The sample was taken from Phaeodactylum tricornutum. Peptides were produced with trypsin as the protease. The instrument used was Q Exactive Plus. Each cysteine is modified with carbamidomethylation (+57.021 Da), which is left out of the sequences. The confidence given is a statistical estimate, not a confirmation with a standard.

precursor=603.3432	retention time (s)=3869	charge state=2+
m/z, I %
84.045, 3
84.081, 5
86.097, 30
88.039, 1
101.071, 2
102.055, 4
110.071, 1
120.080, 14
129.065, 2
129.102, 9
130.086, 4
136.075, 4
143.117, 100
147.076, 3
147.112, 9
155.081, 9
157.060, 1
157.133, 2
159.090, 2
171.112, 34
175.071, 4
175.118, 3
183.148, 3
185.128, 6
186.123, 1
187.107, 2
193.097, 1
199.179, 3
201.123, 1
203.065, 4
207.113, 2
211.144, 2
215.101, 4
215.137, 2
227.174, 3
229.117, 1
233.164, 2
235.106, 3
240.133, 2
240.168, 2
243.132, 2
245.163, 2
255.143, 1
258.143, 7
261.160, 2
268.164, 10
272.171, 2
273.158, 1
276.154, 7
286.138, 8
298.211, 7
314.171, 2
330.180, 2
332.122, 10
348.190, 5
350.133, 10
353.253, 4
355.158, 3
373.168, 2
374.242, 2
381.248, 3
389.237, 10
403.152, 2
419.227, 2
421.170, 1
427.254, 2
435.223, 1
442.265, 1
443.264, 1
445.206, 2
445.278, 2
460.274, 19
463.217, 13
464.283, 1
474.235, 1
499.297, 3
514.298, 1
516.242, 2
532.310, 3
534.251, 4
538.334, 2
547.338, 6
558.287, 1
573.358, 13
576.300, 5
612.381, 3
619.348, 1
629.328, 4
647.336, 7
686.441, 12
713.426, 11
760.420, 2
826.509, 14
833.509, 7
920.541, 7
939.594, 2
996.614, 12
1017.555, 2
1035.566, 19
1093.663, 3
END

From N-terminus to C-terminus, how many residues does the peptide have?
A total of 11 residues.

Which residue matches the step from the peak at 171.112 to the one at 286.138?
That is a gap of 115.026, so it matches aspartate (D) (residue mass 115.027).

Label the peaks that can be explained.
y1	147.112
y2	276.154
y3	389.237
y4	460.274
y5	573.358
y6	686.441
y7	833.509
y8	920.541
y9	1035.566
b2	171.112
b3	286.138
b4	373.168
y1-18	129.102
y1-17	130.086
y4-18	442.265
y9-18	1017.555
b4-18	355.158
a2	143.117
a3	258.143
int IA-28	157.133
int DS-28	175.071
int IA	185.128
int VD-28	187.107
int LI-28	199.179
int DS	203.065
int SF-28	207.113
int VD	215.101
int LE-28	215.137
int LI	227.174
int FL-28	233.164
int SF	235.106
int LE	243.132
int FL	261.160
int LIA	298.211
int ALE	314.171
int SFL-18	330.180
int DSF-18	332.122
int SFL	348.190
int DSF	350.133
int FLI	374.242
int IALE	427.254
int FLIA	445.278
int DSFL	463.217
immonium E-18	84.045
immonium K-17	84.081
immonium L/I	86.097
immonium D	88.039
immonium E	102.055
immonium F	120.080

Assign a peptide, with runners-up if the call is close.
AVDSFLIALEK, confident